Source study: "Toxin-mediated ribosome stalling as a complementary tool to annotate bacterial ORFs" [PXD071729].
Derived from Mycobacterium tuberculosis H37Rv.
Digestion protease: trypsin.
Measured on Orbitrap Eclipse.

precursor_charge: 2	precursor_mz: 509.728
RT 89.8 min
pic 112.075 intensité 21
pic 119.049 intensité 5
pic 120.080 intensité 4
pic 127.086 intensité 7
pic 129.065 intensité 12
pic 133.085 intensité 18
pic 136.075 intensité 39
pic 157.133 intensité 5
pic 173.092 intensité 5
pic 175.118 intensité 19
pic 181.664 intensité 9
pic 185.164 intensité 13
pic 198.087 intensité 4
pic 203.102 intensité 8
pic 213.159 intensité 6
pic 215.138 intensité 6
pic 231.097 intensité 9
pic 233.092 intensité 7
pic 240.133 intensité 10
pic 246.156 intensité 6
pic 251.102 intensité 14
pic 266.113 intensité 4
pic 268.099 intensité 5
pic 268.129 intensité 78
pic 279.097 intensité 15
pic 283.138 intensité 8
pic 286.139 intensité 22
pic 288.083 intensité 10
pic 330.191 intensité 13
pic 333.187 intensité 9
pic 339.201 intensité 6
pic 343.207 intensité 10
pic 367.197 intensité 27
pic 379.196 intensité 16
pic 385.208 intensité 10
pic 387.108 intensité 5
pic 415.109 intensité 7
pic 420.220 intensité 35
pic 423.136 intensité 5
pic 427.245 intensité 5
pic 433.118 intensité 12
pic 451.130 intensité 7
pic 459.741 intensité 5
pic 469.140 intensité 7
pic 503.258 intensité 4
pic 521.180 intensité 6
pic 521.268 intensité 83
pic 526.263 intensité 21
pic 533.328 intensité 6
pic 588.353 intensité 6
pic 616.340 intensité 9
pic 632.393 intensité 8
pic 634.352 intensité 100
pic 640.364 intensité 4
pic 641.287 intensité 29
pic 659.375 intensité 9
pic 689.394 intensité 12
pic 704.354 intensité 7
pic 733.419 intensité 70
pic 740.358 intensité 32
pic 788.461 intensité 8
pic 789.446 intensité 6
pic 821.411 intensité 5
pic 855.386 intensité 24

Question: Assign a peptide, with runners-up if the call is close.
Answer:
- YDVDYTSR: 99%

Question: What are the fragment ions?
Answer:
136.075  imm. Y
740.358  y6
641.287  y5
855.386  y7
526.263  y4
175.118  y1
279.097  b2
251.102  a2

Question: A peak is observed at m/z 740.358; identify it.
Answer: The peak at m/z 740.358 belongs to y6, i.e. the last 6 residues (VDYTSR), charge 1+.